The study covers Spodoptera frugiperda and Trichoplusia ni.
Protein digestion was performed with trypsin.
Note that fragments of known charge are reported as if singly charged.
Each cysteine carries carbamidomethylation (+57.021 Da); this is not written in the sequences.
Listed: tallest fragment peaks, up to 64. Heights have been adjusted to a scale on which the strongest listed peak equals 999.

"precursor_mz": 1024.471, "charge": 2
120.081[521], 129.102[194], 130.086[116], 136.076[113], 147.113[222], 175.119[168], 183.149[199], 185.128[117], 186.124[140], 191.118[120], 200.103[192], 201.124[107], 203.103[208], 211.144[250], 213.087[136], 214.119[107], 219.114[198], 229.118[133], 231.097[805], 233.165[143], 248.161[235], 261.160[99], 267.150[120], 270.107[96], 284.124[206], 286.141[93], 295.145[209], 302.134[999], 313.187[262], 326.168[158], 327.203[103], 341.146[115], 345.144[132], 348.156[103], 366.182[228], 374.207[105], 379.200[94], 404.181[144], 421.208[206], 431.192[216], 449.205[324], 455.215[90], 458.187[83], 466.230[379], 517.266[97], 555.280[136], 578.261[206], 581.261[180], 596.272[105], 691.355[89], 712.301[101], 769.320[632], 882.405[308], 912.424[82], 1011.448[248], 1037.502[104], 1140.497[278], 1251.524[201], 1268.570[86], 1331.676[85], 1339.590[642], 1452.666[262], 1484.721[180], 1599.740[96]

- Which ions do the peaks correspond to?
  147.113 (y1 +K), 248.161 (y2 +T), 379.200 (y3 +M), 466.230 (y4 +S), 581.261 (y5 +D), 712.301 (y6 +M), 769.320 (y7 +G), 882.405 (y8 +I), 1011.448 (y9 +E), 1140.497 (y10 +E), 1339.590 (y12 +AQ), 1452.666 (y13 +I), 1599.740 (y14 +F), 231.097 (b2 +TE), 302.134 (b3 +A), 449.205 (b4 +F), 596.272 (b5 +F), 1037.502 (b9), 129.102 (y1-18), 130.086 (y1-17), 1251.524 (y11-17), 213.087 (b2-18), 284.124 (b3-18), 431.192 (b4-18), 578.261 (b5-18), 203.103 (a2), 421.208 (a4), 185.128 (int. IA), 191.118 (int. AF-28), 200.103 (int. AQ), 219.114 (int. AF), 233.165 (int. FI-28), 261.160 (int. FI), 267.150 (int. FF-28), 295.145 (int. FF), 313.187 (int. IAQ), 348.156 (int. EAF), 366.182 (int. AFF), 458.187 (int. AQEE), 120.081 (immonium F)

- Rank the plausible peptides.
  TEAFFIAQEEIGMDSMTK [secure]

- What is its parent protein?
  V-type proton ATPase subunit a (LOC118268152, A0A9R0EBH8, Spodoptera frugiperda), residues 135 to 152; the same sequence is also encoded elsewhere (other genes: 1).

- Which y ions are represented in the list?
  y1, y2, y3, y4, y5, y6, y7, y8, y9, y10, y12, y13 and y14.

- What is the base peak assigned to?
  The peak at m/z 302.134 comes from b3, that is, the first 3 residues (TEA), charge 1+.

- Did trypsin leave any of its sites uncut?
  No.